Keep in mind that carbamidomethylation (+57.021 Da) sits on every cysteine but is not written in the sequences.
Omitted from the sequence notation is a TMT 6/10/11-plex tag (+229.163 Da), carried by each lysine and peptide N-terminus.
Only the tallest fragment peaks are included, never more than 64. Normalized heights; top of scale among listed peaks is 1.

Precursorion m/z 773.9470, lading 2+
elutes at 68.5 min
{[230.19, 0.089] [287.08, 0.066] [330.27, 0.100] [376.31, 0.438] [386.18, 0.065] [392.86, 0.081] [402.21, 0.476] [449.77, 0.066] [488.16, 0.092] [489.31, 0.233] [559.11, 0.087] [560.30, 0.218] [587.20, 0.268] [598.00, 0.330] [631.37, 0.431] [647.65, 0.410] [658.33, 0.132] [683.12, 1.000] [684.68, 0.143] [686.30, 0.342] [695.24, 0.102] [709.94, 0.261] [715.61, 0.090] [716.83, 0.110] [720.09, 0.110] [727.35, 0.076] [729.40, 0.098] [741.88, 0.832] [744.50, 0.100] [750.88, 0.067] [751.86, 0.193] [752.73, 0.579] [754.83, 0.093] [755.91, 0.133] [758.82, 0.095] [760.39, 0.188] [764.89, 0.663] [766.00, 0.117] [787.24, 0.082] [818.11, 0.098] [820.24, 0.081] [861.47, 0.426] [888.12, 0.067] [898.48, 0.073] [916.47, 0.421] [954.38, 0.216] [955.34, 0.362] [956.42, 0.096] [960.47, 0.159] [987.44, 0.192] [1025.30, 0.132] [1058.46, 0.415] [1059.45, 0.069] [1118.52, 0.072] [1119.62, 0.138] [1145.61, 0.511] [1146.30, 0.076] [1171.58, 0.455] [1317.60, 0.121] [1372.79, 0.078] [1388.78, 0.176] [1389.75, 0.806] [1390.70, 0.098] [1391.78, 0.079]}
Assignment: GDGQVTEAAIK
Probability correct: 99%
Molecular formula: C61[13C]8H117N15[15N]2O22
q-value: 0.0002
From protein: Uncharacterized protein (PAPYR_341, A0ABQ8UZ97)
Taxon: Paratrimastix pyriformis
Precursor neutral mass: 1545.879 Da
Order not fixed by the main ion series: G3-Q4
Assignments: y1 (376.31) | y2 (489.31) | y3 (560.30) | y4 (631.37) | y5 (760.39) | y6 (861.47) | y7 (960.47) | y9 (1145.61) | b1 (287.08) | b2 (402.21) | b4 (587.20) | b5 (686.30) | b6 (787.24) | b7 (916.47) | b8 (987.44) | b9 (1058.46) | b10 (1171.58) | b7-H2O (898.48) | a5 (658.33) | p-H2O++ (764.89) | b9 iso1 (1059.45)

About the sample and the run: The sample material stems from Paratrimastix pyriformis. Recorded for this sample: material: cells; tmt channels: differential centrifugation subcellular fractions (LOPIT). Digestion: trypsin. Peptides were fragmented with CID and the spectra were recorded on Orbitrap Fusion. MS2 resolution: low (0.5 m/z tolerance).